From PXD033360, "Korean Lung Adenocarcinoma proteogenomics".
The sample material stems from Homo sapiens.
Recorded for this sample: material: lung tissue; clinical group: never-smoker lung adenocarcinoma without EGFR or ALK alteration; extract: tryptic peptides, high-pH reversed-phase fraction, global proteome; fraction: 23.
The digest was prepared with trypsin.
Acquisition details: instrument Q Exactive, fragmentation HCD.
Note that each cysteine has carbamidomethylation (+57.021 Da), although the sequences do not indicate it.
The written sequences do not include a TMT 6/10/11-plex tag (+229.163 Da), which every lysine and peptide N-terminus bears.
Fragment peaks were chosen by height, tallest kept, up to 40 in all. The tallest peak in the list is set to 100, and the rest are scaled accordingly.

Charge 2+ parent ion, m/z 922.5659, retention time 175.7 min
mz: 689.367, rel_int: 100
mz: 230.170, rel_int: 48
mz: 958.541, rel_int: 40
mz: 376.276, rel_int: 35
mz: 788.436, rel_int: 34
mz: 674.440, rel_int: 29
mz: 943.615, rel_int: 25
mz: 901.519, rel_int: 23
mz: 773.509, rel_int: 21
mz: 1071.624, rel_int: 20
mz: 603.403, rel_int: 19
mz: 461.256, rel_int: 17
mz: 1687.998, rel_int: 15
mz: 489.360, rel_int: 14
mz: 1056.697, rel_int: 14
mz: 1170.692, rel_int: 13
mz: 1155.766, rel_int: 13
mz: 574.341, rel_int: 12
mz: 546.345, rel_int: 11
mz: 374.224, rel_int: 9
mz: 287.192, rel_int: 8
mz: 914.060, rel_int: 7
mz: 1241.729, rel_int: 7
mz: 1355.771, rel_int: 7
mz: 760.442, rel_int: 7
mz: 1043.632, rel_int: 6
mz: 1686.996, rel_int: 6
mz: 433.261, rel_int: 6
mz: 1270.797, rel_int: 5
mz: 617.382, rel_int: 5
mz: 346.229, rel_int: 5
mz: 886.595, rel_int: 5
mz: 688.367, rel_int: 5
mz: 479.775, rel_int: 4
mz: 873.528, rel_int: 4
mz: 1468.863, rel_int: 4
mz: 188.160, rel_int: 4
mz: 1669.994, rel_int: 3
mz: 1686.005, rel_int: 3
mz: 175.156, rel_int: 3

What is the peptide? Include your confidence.
GSSIDVLGIVANLK (confidence 0.99)

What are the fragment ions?
ion	m/z
whole tag	230.170
b1	287.192
a2	346.229
b2	374.224
y1	376.276
a3	433.261
b3	461.256
y2	489.360
a4	546.345
b4	574.341
y3	603.403
y4	674.440
b5	689.367
a6	760.442
y5	773.509
b6	788.436
a7	873.528
y6	886.595
b7	901.519
precursor-NH3++	914.060
y7	943.615
b8	958.541
a9	1043.632
y8	1056.697
b9	1071.624
y9	1155.766
b10	1170.692
b11	1241.729
y10	1270.797
b12	1355.771
b13	1468.863

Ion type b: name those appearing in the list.
b1, b2, b3, b4, b5, b6, b7, b8, b9, b10, b11, b12 and b13.

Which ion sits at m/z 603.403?
The signal at m/z 603.403 is annotated y3: the last 3 residues (NLK), charge 1+.

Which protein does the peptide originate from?
Beta/gamma crystallin domain-containing protein 1 (CRYBG1, Q9Y4K1), residues 1741 to 1754.